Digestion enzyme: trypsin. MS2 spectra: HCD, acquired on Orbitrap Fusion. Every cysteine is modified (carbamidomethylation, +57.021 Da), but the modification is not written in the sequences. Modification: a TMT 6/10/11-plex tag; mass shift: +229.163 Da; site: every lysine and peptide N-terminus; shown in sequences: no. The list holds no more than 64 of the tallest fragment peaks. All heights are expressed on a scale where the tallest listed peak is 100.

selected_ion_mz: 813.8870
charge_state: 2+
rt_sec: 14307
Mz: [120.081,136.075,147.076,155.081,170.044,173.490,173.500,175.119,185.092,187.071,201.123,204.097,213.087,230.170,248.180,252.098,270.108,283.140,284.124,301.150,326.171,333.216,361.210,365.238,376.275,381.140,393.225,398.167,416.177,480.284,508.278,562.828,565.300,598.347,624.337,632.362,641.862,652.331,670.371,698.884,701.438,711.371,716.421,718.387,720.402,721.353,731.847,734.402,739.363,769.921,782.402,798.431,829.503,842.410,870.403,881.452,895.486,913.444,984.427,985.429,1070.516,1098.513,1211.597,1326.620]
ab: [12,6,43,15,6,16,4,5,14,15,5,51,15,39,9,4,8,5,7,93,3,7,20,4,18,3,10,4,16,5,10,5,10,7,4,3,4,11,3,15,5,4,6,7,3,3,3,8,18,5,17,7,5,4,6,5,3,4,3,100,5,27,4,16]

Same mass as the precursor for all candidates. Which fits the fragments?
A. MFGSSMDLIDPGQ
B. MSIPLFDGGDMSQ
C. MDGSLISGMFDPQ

Final answer: A, MFGSSMDLIDPGQ.

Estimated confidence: 99%
Peak assignments: imm. F 120.08, y1 147.08, PG internal 155.08, DP-CO internal 185.09, y2-NH3 187.07, y2 204.10, DP internal 213.09, cleaved tag 230.17, DPG internal 270.11, y3-H2O 283.14, y3-NH3 284.12, y3 301.15, IDP internal 326.17, a1 333.22, b1 361.21, y4-H2O 398.17, y4 416.18, a2 480.28, b2 508.28, b3 565.30, y6-H2O 624.34, b4 652.33, a5 711.37, b5-H2O 721.35, b5 739.36, a6 842.41, b6 870.40, b7 985.43, a8 1070.52, b8 1098.51, b9 1211.60, b10 1326.62